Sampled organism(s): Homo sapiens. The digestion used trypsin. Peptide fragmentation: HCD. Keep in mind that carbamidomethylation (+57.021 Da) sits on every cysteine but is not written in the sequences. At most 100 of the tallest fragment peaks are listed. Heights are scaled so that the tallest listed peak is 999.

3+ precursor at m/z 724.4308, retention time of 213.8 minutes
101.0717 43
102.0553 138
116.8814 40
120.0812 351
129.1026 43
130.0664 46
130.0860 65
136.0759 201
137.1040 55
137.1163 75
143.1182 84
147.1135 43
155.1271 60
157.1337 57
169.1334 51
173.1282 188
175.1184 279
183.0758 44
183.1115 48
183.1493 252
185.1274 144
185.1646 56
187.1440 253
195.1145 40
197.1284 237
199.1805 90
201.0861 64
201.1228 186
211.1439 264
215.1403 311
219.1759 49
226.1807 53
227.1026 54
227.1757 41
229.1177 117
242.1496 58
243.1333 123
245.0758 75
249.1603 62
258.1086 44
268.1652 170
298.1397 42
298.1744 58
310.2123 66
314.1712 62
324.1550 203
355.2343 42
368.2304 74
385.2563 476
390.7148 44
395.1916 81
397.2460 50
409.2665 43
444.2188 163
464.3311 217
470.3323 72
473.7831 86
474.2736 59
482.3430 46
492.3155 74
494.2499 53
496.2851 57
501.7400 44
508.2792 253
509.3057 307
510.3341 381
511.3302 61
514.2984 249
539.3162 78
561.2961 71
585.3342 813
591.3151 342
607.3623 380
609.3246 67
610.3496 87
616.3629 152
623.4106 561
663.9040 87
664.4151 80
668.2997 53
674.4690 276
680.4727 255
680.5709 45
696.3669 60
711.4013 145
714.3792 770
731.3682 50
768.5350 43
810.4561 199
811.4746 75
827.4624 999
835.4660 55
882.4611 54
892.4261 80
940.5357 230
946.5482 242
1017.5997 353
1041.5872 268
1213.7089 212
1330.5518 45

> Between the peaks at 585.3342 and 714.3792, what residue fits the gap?
Subtraction gives 129.0450, which matches the residue mass of glutamate (E) (129.0426).

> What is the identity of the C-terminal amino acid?
Arginine (R).

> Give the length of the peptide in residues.
20 amino acid residues.

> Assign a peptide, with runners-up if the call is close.
IPVTVLPPEAITILEAEPIR
Estimated probability: 0.99

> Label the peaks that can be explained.
mz,ion
102.0553,Imm-E
157.1337,internal-AI-CO
169.1334,internal-PV-CO
173.1282,internal-VT-CO
175.1184,y1
183.0758,internal-EA-H2O
183.1115,internal-VT-H2O
183.1493,a2
185.1274,internal-AI
187.1440,internal-IT-CO
195.1145,internal-PP
197.1284,internal-PV
199.1805,internal-IL-CO
201.0861,internal-EA
201.1228,internal-VT
211.1439,b2
215.1403,internal-IT
227.1026,internal-PE
227.1757,internal-IL
243.1333,internal-LE
298.1397,internal-PEA
298.1744,internal-PVT
310.2123,b3
314.1712,internal-EAI
324.1550,internal-PPE
368.2304,y3-NH3
385.2563,y3
395.1916,internal-PPEA
397.2460,internal-PVTV
492.3155,b5-H2O
496.2851,y4-H2O
508.2792,internal-PPEAI
510.3341,b5
514.2984,y4
585.3342,y5
609.3246,internal-PPEAIT
623.4106,b6
696.3669,y6-H2O
714.3792,y6
827.4624,y7
940.5357,y8
946.5482,b9
1017.5997,b10
1041.5872,y9
1213.7089,b12-H2O